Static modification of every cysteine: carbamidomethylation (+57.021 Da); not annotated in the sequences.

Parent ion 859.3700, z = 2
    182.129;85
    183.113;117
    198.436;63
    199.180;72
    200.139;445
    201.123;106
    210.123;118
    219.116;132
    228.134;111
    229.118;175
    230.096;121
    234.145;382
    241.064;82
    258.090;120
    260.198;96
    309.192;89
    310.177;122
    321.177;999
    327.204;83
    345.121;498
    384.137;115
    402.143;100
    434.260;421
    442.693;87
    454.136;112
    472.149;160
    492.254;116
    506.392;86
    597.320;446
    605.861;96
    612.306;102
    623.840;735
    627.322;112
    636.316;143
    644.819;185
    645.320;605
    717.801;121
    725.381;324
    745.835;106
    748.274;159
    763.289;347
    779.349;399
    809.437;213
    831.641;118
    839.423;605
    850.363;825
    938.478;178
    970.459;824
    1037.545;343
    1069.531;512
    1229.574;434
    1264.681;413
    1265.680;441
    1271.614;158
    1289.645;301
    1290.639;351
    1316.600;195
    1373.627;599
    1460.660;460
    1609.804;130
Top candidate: CPSGSCVMNQYLSSK
Confidence: confident, 99%
Also possible: nothing close
Calculated mass: 1716.7270 Da
Explained intensity: 54%
Cleavages seen: 13 of 14
Organism: Homo sapiens
Observed mass: 1716.725 Da
Order taken from the database: S14-K15
Fragment assignments:
internal LS-H2O 183.113
internal LS 201.123
a2 230.096
y2 234.145
b2 258.090
y3 321.177
b3 345.121
b4-H2O 384.137
b4 402.143
y4 434.260
y5 597.320
y6 725.381
b7 748.274
y14^2 779.349
y7 839.423
precursor-H2O^2 850.363
y8 970.459
y9 1069.531
y10 1229.574
y11 1316.600
y12 1373.627
y13 1460.660

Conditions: This sample is of Homo sapiens origin. Recorded for this sample: material: exosomes (extracellular vesicles) from AML blasts; clinical group: acute myeloid leukemia; method: LC-MS/MS, Q Exactive. Proteolysis: trypsin. The data were collected using HCD fragmentation.